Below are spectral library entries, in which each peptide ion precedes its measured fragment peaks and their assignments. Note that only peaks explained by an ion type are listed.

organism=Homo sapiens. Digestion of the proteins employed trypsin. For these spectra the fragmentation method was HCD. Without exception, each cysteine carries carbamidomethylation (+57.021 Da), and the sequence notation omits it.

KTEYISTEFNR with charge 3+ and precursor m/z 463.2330
102.06, Intensität 45.82 [E immonium]
112.09, Intensität 14.27 [R-NH3 immonium]
120.08, Intensität 100.00 [F immonium]
136.08, Intensität 88.60 [Y immonium]
158.09, Intensität 9.81 [y1-NH3]
175.12, Intensität 65.76 [y1]
230.15, Intensität 7.85 [b2]
272.14, Intensität 14.64 [y2-NH3]
289.16, Intensität 19.28 [y2]
394.16, Intensität 22.50 [internal-TEY]
419.20, Intensität 8.35 [y3-NH3]
436.23, Intensität 75.83 [y3]
494.26, Intensität 9.41 [a4]
504.25, Intensität 16.11 [b4-H2O]
505.24, Intensität 11.64 [b4-NH3]
522.26, Intensität 56.98 [b4]
547.27, Intensität 17.69 [y4-H2O]
565.27, Intensität 60.01 [y4]
635.34, Intensität 21.67 [b5]
704.36, Intensität 11.18 [b6-H2O]
753.35, Intensität 44.54 [y6]
Match probability: 99%

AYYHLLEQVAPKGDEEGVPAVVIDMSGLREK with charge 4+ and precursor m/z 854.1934
235.11, Intensität 9.37 [b2]
268.17, Intensität 61.58 [internal-VAP]
367.24, Intensität 33.33 [internal-VPAV]
507.24, Intensität 9.43 [a4]
524.78, Intensität 11.31 [y9^2]
535.23, Intensität 18.48 [b4]
574.31, Intensität 9.02 [y10^2]
595.34, Intensität 8.86 [internal-PAVVID]
602.37, Intensität 23.56 [y5]
620.32, Intensität 11.04 [a5]
648.32, Intensität 34.68 [b5]
689.40, Intensität 35.46 [y6]
707.89, Intensität 35.07 [y13^2]
708.39, Intensität 47.34 [y13^2 M+1]
761.41, Intensität 17.31 [b6]
820.44, Intensität 47.82 [y7]
890.45, Intensität 21.68 [b7]
922.45, Intensität 12.13 [b16^2]
935.47, Intensität 100.00 [y8]
950.96, Intensität 28.83 [b17^2]
951.46, Intensität 37.55 [b17^2 M+1]
992.49, Intensität 11.95 [y19-NH3^2]
1000.49, Intensität 45.84 [b18^2]
1018.50, Intensität 32.68 [b8]
1048.55, Intensität 87.37 [y9]
1104.57, Intensität 44.17 [y21-H2O^2]
1117.57, Intensität 42.85 [b9]
1147.62, Intensität 57.75 [y10]
1188.61, Intensität 72.53 [b10]
1246.69, Intensität 17.56 [y11]
1317.72, Intensität 9.14 [y12]
1318.72, Intensität 9.93 [y12 M+1]
1414.78, Intensität 39.17 [y13]
Match probability: 99%

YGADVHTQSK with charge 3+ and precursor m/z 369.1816
84.05, Intensität 25.39 [Q-NH3 immonium]
84.08, Intensität 94.91 [K-NH3 immonium]
88.04, Intensität 13.26 [D immonium]
101.07, Intensität 18.74 [Q immonium]
101.11, Intensität 4.81 [K immonium]
110.07, Intensität 59.88 [H immonium]
129.10, Intensität 84.03 [y1-H2O]
130.09, Intensität 61.73 [y1-NH3]
136.08, Intensität 100.00 [Y immonium]
147.11, Intensität 80.32 [y1]
234.15, Intensität 7.94 [y2]
244.09, Intensität 13.72 [internal-GAD]
291.65, Intensität 4.42 [y5-H2O^2]
300.66, Intensität 7.97 [y5^2]
350.19, Intensität 5.56 [y6^2]
407.71, Intensität 5.09 [y7^2]
463.25, Intensität 10.17 [y4]
471.73, Intensität 6.60 [y9^2]
600.31, Intensität 13.90 [y5]
814.40, Intensität 4.81 [y7]
Match probability: 99%